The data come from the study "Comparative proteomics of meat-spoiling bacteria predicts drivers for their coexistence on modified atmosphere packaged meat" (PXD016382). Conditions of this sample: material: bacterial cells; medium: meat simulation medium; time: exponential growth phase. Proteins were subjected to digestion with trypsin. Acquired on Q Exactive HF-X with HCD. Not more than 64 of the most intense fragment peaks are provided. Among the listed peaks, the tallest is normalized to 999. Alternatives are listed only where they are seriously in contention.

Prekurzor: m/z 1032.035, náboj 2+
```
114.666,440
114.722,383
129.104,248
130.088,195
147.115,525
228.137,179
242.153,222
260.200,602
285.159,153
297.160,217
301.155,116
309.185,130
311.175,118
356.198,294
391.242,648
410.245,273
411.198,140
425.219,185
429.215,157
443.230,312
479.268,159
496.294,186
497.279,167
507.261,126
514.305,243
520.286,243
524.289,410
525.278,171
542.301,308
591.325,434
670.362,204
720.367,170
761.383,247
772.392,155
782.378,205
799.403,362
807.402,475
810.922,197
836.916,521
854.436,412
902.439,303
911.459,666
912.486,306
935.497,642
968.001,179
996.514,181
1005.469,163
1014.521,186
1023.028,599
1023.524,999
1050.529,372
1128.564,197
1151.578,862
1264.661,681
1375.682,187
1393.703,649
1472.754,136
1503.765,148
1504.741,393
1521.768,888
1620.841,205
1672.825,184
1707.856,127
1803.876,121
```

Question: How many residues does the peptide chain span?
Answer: Its length is 19 residues.

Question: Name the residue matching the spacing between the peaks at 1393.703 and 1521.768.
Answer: A residue mass of 128.059, that of glutamine (Q), matches the observed gap of 128.065.

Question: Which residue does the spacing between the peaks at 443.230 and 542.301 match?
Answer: Gap of 99.071 observed, consistent with residue mass 99.068 for valine (V).

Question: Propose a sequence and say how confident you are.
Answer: {"AGINSVQELTDKSEAEMIK": "very high, 99%"}

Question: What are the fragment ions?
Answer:
147.115,y(1)
260.200,y(2)
391.242,y(3)
520.286,y(4)
591.325,y(5)
720.367,y(6)
807.402,y(7)
935.497,y(8)
1050.529,y(9)
1151.578,y(10)
1264.661,y(11)
1393.703,y(12)
1521.768,y(13)
761.383,y(13)^2
1620.841,y(14)
810.922,y(14)^2
1707.856,y(15)
854.436,y(15)^2
911.459,y(16)^2
968.001,y(17)^2
996.514,y(18)^2
242.153,b(3)
356.198,b(4)
443.230,b(5)
542.301,b(6)
670.362,b(7)
799.403,b(8)
912.486,b(9)
1128.564,b(11)
1472.754,b(14)
772.392,b(15)^2
1672.825,b(16)
836.916,b(16)^2
1803.876,b(17)
902.439,b(17)^2
129.104,y(1)-H2O
130.088,y(1)-NH3
1375.682,y(12)-H2O
1503.765,y(13)-H2O
1504.741,y(13)-NH3
425.219,b(5)-H2O
524.289,b(6)-H2O
525.278,b(6)-NH3
782.378,b(8)-NH3
514.305,a(6)
1023.028,prec-H2O^2
1023.524,prec-NH3^2
228.137,internal-IN
285.159,internal-GIN
301.155,internal-NSV
429.215,internal-NSVQ

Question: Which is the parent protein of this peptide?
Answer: DNA-directed RNA polymerase subunit alpha (rpoA, A0A2R7ZUH6, Carnobacterium divergens), residues 269 to 287 (shared; other genes: 1).

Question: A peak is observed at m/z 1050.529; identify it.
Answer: m/z 1050.529 is due to y(9), that is, the last 9 residues (DKSEAEMIK), charge 1+.

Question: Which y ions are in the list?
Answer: y1, y2, y3, y4, y5, y6, y7, y8, y9, y10, y11, y12, y13, y14, y15, y16, y17 and y18.

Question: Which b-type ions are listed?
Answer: b3, b4, b5, b6, b7, b8, b9, b11, b14, b15, b16 and b17.